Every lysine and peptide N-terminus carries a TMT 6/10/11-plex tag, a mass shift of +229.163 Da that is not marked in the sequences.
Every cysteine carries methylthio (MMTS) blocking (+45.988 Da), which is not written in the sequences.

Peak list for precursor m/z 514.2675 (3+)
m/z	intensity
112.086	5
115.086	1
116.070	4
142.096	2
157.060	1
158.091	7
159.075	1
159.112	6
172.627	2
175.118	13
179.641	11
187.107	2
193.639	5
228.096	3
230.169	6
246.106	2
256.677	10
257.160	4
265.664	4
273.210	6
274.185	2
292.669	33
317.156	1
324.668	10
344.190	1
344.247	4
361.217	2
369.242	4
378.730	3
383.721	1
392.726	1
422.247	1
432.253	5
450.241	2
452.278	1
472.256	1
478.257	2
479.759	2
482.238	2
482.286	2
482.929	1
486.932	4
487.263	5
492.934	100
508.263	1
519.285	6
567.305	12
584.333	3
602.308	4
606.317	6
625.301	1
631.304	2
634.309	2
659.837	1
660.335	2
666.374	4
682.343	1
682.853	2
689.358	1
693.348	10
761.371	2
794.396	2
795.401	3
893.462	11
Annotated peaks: 175.12 -> y1 +R, 274.19 -> y2 +V, 361.22 -> y3 +S, 432.25 -> y4 +A, 519.29 -> y5 +S, 606.32 -> y6 +S, 693.35 -> y7 +S, 794.40 -> y8 +T, 893.46 -> y9 +V, 193.64 -> b1 2+ +R, 324.67 -> b3 2+ +M[+15.9949]D, 634.31 -> b10 2+, 158.09 -> y1-NH3, 257.16 -> y2-NH3, 344.19 -> y3-NH3, 584.33 -> b3-CH4SO, 631.30 -> b3-NH3, 625.30 -> b10-H2O 2+, 492.93 -> precursor-CH4SO 3+, 508.26 -> precursor-H2O 3+, 228.10 -> int(SSA-H2O), 246.11 -> int(SSA), 112.09 -> R-NH3 immonium, 230.17 -> whole tag
Matches:
#1 RM[+15.9949]DVTSSSASVR (confidence 0.99)
PTMs: oxidation on M2
Molecular formula: C58[13C]4H110N19[15N]O23S
Explained intensity: 58%
Bond coverage: 10 of 11
From protein: Aldo-keto reductase family 7 member A3 (Akr7a3, P38918)
Species: Rattus norvegicus
Observed mass: 1539.781 Da
Order taken from the database: M2-D3

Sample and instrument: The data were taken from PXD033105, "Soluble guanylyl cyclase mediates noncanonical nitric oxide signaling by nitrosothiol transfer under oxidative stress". Species in the dataset: Mus musculus and Rattus norvegicus. Proteins were subjected to digestion with trypsin. Note that the instrument was Q Exactive HF.